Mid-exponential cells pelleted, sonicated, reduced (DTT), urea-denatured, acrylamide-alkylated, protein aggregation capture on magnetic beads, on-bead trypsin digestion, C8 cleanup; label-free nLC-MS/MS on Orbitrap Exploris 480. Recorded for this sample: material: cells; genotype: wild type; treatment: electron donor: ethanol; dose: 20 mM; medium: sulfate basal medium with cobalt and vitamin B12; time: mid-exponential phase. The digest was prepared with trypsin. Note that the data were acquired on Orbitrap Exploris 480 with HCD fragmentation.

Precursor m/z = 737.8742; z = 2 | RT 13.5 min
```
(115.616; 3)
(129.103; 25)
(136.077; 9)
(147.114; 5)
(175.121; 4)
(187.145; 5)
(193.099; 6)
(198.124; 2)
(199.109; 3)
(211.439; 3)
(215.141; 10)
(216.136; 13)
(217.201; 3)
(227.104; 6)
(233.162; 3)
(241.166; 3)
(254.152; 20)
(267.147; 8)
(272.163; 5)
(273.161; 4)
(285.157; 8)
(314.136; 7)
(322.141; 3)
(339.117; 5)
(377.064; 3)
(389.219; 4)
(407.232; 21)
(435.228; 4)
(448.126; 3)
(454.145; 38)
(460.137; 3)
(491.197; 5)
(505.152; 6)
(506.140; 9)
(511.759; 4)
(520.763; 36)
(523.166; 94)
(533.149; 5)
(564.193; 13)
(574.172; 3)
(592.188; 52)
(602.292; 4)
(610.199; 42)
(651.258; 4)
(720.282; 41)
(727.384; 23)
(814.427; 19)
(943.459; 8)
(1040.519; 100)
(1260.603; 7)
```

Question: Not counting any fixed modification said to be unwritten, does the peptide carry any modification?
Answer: No, none.

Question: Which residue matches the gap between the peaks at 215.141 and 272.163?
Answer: It works out to 57.022, which fits glycine (G) (residue mass 57.021).

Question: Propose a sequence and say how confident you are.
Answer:
#1 LTGYPESPQAQQR (prob. 99%)

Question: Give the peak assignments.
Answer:
y1: 175.121
y6: 727.384
y7: 814.427
y8: 943.459
y9: 1040.519
y9++: 520.763
y10++: 602.292
y11: 1260.603
b2: 215.141
b3: 272.163
b4: 435.228
y9-H2O++: 511.759
b3-H2O: 254.152
a2: 187.145
a4: 407.232
int PES: 314.136
int TGY: 322.141
immonium Y: 136.077